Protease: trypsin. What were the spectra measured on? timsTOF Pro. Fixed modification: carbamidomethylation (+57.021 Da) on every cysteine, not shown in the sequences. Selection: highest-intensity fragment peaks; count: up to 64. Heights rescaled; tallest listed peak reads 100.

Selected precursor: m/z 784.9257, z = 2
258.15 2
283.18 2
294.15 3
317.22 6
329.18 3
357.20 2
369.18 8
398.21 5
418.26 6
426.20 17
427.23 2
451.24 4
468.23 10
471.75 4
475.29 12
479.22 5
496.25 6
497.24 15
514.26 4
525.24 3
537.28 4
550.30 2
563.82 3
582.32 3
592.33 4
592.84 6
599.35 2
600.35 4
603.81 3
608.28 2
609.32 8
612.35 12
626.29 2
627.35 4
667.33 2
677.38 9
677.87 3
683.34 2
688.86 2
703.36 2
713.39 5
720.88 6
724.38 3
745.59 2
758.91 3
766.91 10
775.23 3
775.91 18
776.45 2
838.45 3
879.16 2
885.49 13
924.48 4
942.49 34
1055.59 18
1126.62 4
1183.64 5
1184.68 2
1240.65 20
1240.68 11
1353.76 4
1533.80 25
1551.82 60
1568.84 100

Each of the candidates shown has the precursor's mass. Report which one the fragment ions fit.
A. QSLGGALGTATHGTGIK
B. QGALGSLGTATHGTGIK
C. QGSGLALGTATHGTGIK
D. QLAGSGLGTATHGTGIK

Choose A, QSLGGALGTATHGTGIK. b and y ions with a match: 20 for A, 13 for B, 14 for C and 12 for D.

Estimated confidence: 99%
Labelled peaks: SLG internal 258.15, y3 317.22, b3 329.18, b4-NH3 369.18, y4 418.26, b5-NH3 426.20, y10++ 471.75, y5 475.29, b6-H2O 496.25, b6-NH3 497.24, b6 514.26, y12++ 563.82, y13++ 592.33, a7 599.35, b7-H2O 609.32, y6 612.35, b7 627.35, b8-NH3 667.33, y15++ 677.38, b16-NH3++ 703.36, y7 713.39, y16++ 720.88, p-H2O++ 775.91, b10-H2O 838.45, y9 885.49, y10-H2O 924.48, y10 942.49, y11 1055.59, y12 1126.62, y13 1183.64, y14 1240.68, y15 1353.76, p 1568.84